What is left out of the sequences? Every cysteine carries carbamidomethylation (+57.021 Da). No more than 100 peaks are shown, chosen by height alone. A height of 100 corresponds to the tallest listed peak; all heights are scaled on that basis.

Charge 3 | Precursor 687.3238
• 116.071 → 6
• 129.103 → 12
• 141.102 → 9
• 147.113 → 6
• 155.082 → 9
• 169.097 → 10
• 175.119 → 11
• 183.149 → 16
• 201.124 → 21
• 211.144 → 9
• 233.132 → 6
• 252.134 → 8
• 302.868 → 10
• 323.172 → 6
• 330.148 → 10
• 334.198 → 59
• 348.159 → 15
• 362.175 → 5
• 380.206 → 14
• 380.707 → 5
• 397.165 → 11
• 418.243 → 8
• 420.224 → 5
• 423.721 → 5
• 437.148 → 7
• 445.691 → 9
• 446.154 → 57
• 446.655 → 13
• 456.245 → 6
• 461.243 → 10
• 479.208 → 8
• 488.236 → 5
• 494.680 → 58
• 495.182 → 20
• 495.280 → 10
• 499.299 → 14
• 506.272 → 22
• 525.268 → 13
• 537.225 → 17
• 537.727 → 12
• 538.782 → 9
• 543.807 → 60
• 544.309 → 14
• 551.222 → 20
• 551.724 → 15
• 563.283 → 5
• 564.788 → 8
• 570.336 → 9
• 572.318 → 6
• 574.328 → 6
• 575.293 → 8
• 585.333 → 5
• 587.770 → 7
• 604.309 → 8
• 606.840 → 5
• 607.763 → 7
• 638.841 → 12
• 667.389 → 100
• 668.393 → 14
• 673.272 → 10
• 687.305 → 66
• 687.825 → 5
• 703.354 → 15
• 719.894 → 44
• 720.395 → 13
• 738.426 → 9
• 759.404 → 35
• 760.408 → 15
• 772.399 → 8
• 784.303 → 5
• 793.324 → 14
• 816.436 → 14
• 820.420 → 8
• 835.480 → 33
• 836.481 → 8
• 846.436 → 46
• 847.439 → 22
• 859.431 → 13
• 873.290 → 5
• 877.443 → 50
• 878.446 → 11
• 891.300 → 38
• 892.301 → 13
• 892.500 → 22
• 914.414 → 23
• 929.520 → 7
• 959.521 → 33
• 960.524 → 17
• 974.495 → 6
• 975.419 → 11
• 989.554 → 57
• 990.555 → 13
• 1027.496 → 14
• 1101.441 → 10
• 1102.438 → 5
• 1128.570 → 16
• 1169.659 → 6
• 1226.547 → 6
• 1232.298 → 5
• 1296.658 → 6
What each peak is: 494.680 [b8++], 446.154 [b7++], 846.436 [y7], 891.300 [b7], 759.404 [y6], 959.521 [y8], 847.439 [y7 13C], 551.222 [b9++], 495.182 [b8++ 13C], 960.524 [y8 13C], 551.724 [b9++ 13C], 760.408 [y6 13C], 793.324 [b7-H3PO4], 380.206 [y6++], 446.655 [b7++ 13C], 892.301 [b7 13C], 129.103 [y1-H2O], 397.165 [b7-H3PO4++], 1101.441 [b9], 445.691 [b8-H3PO4++], 607.763 [b10++], 437.148 [b7-H2O++], 1169.659 [y10], 147.113 [y1], 585.333 [y10++], 380.707 [y6++ 13C], 873.290 [b7-H2O], 1102.438 [b9 13C], 563.283 [y4], 423.721 [y7++]
Interpretation: HRGS(+79.97)EEDPLLSPVETWK (high)
Modifications: phosphorylation on S4 | Theoretical neutral mass: 2058.9412 Da | Bond coverage: 7 of 16 | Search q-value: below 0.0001 | Source protein: Rho GTPase-activating protein 5 (ARHGAP5, Q13017) | Position in protein: 1192-1208 | Protein's organism: Homo sapiens | Observed mass: 2058.950 Da

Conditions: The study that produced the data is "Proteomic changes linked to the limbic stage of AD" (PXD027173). The sample originates from Homo sapiens. The sample: material: brain tissue, entorhinal cortex; clinical group: Alzheimer's disease (Braak stage III-IV); extract: Fe(III)-IMAC phosphopeptide enrichment. Peptides were produced with trypsin as the protease. Spectra were recorded on Q Exactive HF using HCD fragmentation.